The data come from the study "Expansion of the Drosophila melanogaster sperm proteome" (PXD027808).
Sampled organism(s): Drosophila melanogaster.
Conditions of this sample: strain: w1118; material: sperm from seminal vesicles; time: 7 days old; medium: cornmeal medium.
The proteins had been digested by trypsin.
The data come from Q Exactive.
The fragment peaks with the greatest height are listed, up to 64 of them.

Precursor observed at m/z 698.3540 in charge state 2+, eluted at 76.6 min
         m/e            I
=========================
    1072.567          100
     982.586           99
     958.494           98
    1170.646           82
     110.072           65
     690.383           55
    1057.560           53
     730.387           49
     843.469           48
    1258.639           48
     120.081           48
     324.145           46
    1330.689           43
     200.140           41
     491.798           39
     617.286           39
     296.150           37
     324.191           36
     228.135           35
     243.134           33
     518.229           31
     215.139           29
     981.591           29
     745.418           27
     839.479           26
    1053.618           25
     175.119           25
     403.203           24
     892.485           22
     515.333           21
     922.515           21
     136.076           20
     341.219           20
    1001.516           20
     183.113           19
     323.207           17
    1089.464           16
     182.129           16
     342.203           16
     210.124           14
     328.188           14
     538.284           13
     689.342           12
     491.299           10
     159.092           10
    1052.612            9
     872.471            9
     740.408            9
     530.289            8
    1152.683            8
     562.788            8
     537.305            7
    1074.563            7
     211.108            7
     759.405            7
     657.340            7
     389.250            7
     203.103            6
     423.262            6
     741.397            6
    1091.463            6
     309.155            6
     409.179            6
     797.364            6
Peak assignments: 175.119 (y(1)+); 515.333 (y(4)+); 759.405 (y(6)+); 872.471 (y(7)+); 1001.516 (y(8)+); 1072.567 (y(9)+); 1258.639 (y(10)+); 324.145 (b(2)+); 741.397 (y(6)-H2O+); 296.150 (a(2)+); 689.342 (prec-H2O++); 341.219 (int LLN); 342.203 (int DLL); 110.072 (Imm-H); 159.092 (Imm-W)
Peptide call: HWAEIEDLLNR
Estimated confidence: 99%
Competing matches: none in contention
Mods: none
Monoisotopic mass: 1394.6943 Da
Share of listed intensity explained: 26%
Bonds covered: 7 of 10
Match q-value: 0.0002
Source protein: Dynein heavy chain at 16F (Dhc16F, Q9VWZ3)
Protein's organism: Drosophila melanogaster
Order not fixed by the main ion series: E6-D7, L8-N10
Looks chimeric with: LASHIC(+57.02)DYELFQVEITR (3+, m/z 698.68): 389.250 (y(3)+); 745.418 (y(6)+); 797.364 (b(7)+); 892.485 (y(7)+); 1089.464 (b(9)+)